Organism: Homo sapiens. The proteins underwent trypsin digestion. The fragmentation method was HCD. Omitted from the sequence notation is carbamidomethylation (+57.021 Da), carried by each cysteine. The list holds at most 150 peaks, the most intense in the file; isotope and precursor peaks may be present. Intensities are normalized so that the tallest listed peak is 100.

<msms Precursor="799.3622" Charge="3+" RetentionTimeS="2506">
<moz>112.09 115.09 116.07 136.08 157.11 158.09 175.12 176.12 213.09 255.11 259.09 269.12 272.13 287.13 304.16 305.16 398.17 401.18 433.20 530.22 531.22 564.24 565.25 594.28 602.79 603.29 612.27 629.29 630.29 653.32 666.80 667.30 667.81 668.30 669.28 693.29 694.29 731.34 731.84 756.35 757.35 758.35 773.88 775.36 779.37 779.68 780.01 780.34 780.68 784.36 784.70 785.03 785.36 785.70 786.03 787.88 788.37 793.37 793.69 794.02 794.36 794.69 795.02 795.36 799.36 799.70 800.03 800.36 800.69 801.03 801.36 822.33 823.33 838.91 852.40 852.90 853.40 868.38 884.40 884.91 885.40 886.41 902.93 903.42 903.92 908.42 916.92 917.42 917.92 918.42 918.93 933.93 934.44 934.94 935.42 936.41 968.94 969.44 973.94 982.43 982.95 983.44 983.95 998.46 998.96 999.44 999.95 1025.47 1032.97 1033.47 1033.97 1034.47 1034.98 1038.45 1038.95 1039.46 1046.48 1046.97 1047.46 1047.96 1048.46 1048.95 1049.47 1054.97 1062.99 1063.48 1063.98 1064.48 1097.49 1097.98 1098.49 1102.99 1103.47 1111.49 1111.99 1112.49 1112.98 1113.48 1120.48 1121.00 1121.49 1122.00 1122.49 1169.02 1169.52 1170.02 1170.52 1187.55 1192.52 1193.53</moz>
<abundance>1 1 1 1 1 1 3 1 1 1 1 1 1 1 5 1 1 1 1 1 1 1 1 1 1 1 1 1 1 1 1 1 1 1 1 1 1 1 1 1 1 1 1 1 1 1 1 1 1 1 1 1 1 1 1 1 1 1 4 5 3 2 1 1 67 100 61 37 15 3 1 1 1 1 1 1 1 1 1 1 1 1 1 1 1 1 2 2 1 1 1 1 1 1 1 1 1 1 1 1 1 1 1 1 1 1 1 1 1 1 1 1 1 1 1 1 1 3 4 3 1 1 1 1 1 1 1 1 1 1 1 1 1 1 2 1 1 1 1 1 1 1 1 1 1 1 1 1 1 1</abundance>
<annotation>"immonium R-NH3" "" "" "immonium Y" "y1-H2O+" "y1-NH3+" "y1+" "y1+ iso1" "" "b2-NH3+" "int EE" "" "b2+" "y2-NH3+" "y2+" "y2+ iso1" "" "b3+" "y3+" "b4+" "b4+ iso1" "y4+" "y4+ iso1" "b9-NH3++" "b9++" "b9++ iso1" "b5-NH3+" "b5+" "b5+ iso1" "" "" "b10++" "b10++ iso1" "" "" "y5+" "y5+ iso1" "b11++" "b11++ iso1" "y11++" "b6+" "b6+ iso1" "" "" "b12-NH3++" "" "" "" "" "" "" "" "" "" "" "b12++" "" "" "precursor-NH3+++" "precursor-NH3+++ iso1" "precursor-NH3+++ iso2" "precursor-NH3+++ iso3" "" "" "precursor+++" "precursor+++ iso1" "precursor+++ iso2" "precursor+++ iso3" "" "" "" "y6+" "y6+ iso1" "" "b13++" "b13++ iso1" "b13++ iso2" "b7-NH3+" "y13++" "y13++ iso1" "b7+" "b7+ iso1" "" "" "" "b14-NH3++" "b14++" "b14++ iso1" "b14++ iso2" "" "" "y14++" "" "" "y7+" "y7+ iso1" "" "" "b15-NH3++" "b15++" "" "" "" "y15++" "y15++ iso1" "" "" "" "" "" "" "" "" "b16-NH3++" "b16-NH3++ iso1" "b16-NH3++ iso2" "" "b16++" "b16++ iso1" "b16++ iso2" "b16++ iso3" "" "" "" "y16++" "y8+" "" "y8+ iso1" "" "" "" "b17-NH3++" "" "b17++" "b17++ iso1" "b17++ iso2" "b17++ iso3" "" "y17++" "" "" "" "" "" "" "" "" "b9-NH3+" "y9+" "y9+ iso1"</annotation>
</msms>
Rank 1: RDEEVQQYREQLEEMEER
How sure: 0.99
Not ruled out: n/a
Modified residues: none
Chemical formula: C97H154N30O39S
Monoisotopic mass: 2395.0710 Da
Cleavages seen: 16 of 17
Species: Homo sapiens
Stretches of unproven order: Y8-R9